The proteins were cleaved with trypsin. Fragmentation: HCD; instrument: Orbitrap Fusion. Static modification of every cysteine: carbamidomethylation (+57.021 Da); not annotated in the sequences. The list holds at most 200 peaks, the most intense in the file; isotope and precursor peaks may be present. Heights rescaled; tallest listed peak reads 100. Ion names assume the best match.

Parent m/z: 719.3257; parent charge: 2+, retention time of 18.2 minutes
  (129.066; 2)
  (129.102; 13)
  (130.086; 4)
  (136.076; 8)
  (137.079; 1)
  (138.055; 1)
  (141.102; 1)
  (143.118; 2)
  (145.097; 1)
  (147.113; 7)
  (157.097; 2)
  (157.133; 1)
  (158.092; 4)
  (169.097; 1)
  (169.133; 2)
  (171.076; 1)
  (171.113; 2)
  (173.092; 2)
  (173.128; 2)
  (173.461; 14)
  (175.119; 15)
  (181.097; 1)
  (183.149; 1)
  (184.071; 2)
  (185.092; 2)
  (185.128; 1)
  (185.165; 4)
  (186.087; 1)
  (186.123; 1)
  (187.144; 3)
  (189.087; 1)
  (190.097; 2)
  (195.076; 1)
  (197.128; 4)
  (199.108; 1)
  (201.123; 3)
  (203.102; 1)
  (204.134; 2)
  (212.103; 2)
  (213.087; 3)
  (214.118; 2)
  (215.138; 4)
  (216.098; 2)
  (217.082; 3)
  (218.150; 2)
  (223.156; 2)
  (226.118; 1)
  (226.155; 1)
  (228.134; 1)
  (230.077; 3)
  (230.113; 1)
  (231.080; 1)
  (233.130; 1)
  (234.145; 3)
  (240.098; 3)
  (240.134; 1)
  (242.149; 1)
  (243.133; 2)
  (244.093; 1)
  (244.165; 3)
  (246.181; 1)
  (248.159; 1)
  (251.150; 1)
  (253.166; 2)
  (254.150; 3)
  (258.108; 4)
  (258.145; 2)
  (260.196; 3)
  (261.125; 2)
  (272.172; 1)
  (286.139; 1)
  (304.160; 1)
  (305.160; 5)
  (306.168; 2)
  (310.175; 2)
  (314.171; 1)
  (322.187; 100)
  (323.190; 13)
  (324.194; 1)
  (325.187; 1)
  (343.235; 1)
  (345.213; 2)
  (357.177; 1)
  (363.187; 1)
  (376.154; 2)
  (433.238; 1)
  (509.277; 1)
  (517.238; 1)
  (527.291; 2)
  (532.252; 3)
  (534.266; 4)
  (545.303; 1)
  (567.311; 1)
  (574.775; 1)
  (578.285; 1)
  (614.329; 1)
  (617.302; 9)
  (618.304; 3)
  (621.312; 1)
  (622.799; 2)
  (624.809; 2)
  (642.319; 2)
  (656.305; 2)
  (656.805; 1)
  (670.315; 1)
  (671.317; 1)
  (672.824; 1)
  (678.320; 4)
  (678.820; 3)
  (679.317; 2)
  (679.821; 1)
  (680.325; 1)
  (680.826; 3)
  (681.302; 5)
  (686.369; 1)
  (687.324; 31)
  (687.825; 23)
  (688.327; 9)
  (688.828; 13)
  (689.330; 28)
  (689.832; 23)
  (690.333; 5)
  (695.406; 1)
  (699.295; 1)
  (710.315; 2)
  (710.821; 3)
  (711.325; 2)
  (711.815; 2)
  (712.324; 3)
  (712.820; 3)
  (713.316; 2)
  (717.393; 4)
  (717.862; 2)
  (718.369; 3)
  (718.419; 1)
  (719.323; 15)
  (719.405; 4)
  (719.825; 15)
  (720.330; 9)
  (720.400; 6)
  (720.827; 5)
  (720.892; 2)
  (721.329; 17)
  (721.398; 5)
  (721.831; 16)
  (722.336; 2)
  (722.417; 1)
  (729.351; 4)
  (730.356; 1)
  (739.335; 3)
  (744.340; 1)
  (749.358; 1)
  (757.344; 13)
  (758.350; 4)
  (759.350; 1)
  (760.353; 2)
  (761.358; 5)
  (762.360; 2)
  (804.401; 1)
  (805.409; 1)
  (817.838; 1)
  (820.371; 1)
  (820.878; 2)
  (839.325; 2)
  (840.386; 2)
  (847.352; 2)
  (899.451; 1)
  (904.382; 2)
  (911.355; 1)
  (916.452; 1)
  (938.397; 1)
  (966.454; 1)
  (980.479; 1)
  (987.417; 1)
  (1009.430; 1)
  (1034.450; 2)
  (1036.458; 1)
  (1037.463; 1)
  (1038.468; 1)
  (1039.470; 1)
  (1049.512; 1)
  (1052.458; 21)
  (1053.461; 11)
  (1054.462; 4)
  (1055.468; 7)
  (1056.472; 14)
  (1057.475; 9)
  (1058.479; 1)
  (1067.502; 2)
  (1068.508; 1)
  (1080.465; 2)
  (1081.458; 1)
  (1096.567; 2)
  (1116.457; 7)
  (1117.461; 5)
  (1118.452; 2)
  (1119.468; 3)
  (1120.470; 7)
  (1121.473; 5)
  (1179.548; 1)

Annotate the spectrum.
y(1)-NH3 = 158.09, y(1) = 175.12, a(2) = 230.11, b(2)-H2O = 240.10, b(2) = 258.11, y(2)-NH3 = 305.16, y(2) = 322.19, y(2) 13C = 323.19, y(2) 13C2 = 324.19, b(4)-H2O = 509.28, y(4)-NH3 = 517.24, b(4) = 527.29, y(4) = 534.27, a(5) = 614.33, y(5)-CH4SO = 617.30, y(5)-CH4SO 13C = 618.30, b(5) = 642.32, y(5) = 681.30, prec-CH4SO++ = 687.32, prec-CH4SO++ 13C = 687.83, prec-CH4SO++ 13C2 = 688.33, prec-CH4SO++ 13C3 = 688.83, prec-H2O++ = 710.32, prec-H2O++ 13C = 710.82, prec-H2O++ 13C2 = 711.33, prec++ = 719.32, prec++ 13C = 719.83, prec++ 13C2 = 720.33, prec++ 13C3 = 720.83, a(6) = 729.35, a(6) 13C = 730.36, b(6)-H2O = 739.34, b(6) = 757.34, b(6) 13C = 758.35, b(6) 13C2 = 759.35, b(7)-CH4SO = 840.39, y(7)-CH4SO = 847.35, b(7) = 904.38, y(7) = 911.36, b(9)-CH4SO = 1052.46, b(9)-CH4SO 13C = 1053.46, b(9)-CH4SO 13C2 = 1054.46, b(9) = 1116.46, b(9) 13C = 1117.46

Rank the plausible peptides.
EQLRDDM[Oxidation]PDFR
Probability: 99%